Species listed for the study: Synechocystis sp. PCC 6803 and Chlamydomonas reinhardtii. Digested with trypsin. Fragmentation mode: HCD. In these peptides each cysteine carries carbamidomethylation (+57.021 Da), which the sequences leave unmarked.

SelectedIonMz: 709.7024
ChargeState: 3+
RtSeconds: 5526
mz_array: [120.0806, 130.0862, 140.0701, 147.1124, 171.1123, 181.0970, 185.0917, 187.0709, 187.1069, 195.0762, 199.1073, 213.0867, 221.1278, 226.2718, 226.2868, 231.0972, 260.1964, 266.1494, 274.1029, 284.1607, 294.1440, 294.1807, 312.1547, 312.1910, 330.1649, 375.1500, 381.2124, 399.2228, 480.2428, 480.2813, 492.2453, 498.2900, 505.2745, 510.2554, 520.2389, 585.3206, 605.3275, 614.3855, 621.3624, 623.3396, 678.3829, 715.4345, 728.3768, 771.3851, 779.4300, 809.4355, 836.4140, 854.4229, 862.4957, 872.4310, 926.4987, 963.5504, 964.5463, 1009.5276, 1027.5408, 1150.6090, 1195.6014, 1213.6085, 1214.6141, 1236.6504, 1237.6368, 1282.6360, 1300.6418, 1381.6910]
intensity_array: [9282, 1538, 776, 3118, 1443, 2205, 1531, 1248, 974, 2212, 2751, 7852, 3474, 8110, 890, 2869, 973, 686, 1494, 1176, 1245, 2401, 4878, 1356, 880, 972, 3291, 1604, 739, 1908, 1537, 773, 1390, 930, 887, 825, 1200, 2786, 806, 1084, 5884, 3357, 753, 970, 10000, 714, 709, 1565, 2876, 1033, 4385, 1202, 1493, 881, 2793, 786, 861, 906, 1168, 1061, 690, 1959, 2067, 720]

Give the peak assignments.
147.1124 = y1, 260.1964 = y2, 621.3624 = y5, 678.3829 = y6, 779.4300 = y7, 926.4987 = y8, 1027.5408 = y9, 1213.6085 = y11, 1300.6418 = y12, 231.0972 = b2, 330.1649 = b3, 728.3768 = b7, 130.0862 = y1-NH3, 614.3855 = y6-CH4SO, 715.4345 = y7-CH4SO, 381.2124 = y7-H2O(2+), 862.4957 = y8-CH4SO, 963.5504 = y9-CH4SO, 1009.5276 = y9-H2O, 505.2745 = y9-H2O(2+), 1195.6014 = y11-H2O, 1236.6504 = y12-CH4SO, 1282.6360 = y12-H2O, 1381.6910 = y13-H2O, 213.0867 = b2-H2O, 312.1547 = b3-H2O, 510.2554 = b5-H2O, 623.3396 = b6-H2O, 809.4355 = b8-H2O, 171.1123 = int(PT-CO), 181.0970 = int(PT-H2O), 187.0709 = int(GE), 187.1069 = int(SV), 199.1073 = int(PT), 274.1029 = int(SGE), 294.1807 = int(PTL-H2O), 312.1910 = int(PTL), 375.1500 = int(SGET), 399.2228 = int(TVPT), 498.2900 = int(PTLSV), 585.3206 = int(PTLSVS), 120.0806 = F immonium, 1214.6141 = y11 13C

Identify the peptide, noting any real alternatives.
ETVPTLSVSGETFTGTM(ox)ILK - 99%